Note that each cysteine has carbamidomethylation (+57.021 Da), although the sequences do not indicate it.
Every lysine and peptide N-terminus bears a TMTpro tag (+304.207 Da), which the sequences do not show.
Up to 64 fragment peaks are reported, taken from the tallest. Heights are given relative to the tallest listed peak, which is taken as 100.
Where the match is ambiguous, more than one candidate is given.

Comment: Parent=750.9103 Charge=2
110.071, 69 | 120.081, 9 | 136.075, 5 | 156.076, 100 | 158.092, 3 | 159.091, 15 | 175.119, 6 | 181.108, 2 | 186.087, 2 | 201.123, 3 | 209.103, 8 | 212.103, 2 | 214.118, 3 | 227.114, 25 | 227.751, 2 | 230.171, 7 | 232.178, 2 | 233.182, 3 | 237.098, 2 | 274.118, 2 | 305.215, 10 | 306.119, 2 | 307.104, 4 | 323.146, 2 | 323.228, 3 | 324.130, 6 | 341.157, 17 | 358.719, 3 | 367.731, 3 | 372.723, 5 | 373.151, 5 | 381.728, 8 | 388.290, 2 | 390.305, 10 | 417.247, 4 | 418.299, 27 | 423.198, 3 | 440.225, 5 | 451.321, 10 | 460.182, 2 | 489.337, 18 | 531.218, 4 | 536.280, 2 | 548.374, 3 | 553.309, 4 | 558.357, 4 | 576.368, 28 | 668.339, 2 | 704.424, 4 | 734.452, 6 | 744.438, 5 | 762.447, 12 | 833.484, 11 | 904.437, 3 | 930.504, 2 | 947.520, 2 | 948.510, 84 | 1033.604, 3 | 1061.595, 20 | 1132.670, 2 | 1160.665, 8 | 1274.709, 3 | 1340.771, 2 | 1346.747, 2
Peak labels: 110.071 (imm(H)); 156.076 (y1); 158.092 (internal NA-CO); 159.091 (imm(W)); 186.087 (internal NA); 209.103 (y2-H2O); 214.118 (internal VN); 227.114 (y2); 274.118 (internal SW); 305.215 (tag ion); 323.146 (y3-H2O); 324.130 (y3-NH3); 341.157 (y3); 373.151 (internal WAD); 390.305 (a1); 418.299 (b1); 423.198 (y4-NH3); 440.225 (y4); 460.182 (internal SWAD); 489.337 (b2); 536.280 (y5-NH3); 548.374 (a3); 553.309 (y5); 558.357 (b3-H2O); 576.368 (b3); 668.339 (y6); 734.452 (a4); 744.438 (b4-H2O); 762.447 (b4); 833.484 (b5); 930.504 (b6-H2O); 948.510 (b6); 1033.604 (a7); 1061.595 (b7); 1132.670 (a8); 1160.665 (b8); 1274.709 (b9)
ID: IASWADLVNAH
Est. probability: 99%
Alternative assignments: n/a
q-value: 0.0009
Organism: Homo sapiens
Observed mass: 1499.806 Da
Specificity: one end was not made by the enzyme
Order not fixed by the main ion series: none

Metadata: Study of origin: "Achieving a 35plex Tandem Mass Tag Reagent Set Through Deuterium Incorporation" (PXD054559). Organism(s): Homo sapiens. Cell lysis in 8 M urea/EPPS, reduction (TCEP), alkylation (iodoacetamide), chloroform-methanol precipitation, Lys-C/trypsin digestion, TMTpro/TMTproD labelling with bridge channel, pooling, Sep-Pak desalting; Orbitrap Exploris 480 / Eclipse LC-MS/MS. Experimental condition: material: cells. Proteins were subjected to digestion with trypsin. Fragmentation: HCD.